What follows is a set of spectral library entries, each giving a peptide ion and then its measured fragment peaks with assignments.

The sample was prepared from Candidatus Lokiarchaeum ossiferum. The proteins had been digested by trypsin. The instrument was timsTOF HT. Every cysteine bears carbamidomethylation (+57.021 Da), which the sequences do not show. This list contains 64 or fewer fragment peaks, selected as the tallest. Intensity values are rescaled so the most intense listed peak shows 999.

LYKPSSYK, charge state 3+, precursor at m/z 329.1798
229.138 67
254.109 150
254.115 94
272.122 181
291.148 148 y5(2+)
293.163 37
294.130 63
295.173 49 b5(2+)
313.198 63
343.234 26
344.159 58
347.161 28
368.197 65
379.192 74 y3-H2O
389.186 46
390.155 79
396.231 31
397.206 271 y3
401.208 29
405.171 45
407.185 88
407.191 32
411.120 48
417.239 34
420.193 40
445.215 59
449.207 90
453.191 45
454.201 28
460.240 43
461.248 50
465.217 53
466.232 57 y4-H2O
470.210 45
477.219 26
484.232 105
484.246 101 y4
486.238 65
494.234 35
509.263 28
512.331 25
528.289 53
543.303 47
545.265 42
545.281 66
547.306 59
562.276 53
563.286 117 y5-H2O
581.292 999 y5
581.309 53
581.408 30
583.309 74
584.299 45
593.280 32
599.294 55
632.415 60
640.417 56
647.310 27
674.373 36
709.381 37
709.394 86 y6
720.375 30
721.367 68
1454.598 29
Reliability: strong

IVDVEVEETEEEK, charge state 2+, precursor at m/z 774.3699
213.160 138 b2
215.098 77
328.184 253 b3
330.188 98
344.145 171 internal-DVE
399.216 93
399.262 183 a4
405.203 119 y3
427.251 172 b4
427.266 95
482.220 71
528.298 130
534.240 116 y4
541.262 66
542.281 106
556.299 419 b5
570.308 104
570.317 79
572.297 110
577.261 61
579.311 110
579.323 79
580.182 60
600.839 233
615.223 68
635.285 290 y5
642.967 66
655.366 260 b6
657.292 69
677.078 141
677.326 147
677.338 77
679.986 80
680.300 71
683.578 83
683.826 71
687.582 993
687.705 73
687.836 923
688.101 86
688.316 129
693.349 62
715.795 68
717.832 150 y12(2+)
745.416 73
747.322 63
747.852 127
757.354 62
764.325 64 y6
764.342 191
765.317 96
784.415 64 b7
876.376 81
893.374 814 y7
961.957 62
961.976 69
992.442 769 y8
1103.469 144 y9-H2O
1121.488 999 y9
1220.551 297 y10
1335.584 839 y11
1336.556 85
1337.578 314
1434.653 73 y12
Reliability: very strong